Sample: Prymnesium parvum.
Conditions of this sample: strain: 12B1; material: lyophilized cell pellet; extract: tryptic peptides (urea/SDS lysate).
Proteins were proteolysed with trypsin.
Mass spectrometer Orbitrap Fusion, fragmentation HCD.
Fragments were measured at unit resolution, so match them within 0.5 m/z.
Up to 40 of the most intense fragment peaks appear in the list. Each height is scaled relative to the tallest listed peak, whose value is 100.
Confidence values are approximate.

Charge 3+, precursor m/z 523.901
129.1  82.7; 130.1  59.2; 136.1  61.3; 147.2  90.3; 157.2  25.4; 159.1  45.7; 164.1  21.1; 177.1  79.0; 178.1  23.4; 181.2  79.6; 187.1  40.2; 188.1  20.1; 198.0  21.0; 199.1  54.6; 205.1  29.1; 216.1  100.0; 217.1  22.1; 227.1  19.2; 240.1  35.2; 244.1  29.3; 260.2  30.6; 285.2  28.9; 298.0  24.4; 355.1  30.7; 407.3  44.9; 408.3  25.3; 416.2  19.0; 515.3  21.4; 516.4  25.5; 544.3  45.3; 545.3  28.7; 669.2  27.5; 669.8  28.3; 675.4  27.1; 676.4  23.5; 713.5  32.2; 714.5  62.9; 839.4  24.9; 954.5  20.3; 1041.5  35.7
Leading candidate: SQQDASDYMHFLK
ID confidence: 0.99
Not ruled out: none
Mods: none; Intensity explained: 36%; Cleavages seen: 6 of 12; Measured neutral mass: 1568.681 Da
Annotation: 147.2 y1, 260.2 y2, 407.3 y3, 544.3 y4, 675.4 y5, 216.1 b2, 129.1 y1-H2O, 198.0 b2-H2O, 199.1 b2-NH3, 136.1 Imm-Y